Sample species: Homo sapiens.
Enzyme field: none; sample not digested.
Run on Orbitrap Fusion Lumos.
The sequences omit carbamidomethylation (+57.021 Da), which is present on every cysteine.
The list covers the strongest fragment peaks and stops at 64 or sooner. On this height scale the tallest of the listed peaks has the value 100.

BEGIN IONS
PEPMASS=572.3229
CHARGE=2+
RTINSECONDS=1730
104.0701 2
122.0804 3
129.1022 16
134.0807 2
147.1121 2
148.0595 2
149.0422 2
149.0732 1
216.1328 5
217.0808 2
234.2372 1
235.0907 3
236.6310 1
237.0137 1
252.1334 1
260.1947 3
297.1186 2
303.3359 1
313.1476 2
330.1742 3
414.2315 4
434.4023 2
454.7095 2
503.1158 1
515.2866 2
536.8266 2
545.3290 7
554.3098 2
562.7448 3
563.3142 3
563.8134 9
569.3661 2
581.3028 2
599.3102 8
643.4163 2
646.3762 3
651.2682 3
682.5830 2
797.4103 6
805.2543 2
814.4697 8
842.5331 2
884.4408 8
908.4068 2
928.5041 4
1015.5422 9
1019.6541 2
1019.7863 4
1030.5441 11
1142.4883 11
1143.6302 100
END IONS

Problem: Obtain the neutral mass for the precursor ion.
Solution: The calculation (m/z − 1.00728) × 2 returns 1142.631 Da.

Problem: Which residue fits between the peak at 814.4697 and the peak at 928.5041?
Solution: The gap amounts to 114.0344; the matching residue is asparagine (N) at residue mass 114.0429.

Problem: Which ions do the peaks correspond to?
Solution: 260.1947 y2; 545.3290 y5; 646.3762 y6; 814.4697 y8; 928.5041 y9; 1015.5422 y10; 216.1328 b2; 330.1742 b3; 599.3102 b6; 797.4103 b8; 884.4408 b9; 313.1476 b3-17; 581.3028 b6-18; 563.3142 precursor-18(2+); 563.8134 precursor-17(2+); 1143.6302 precursor; 414.2315 internal PTSK

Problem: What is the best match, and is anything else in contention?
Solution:
1. KSNPATPTSKL (confidence 0.99)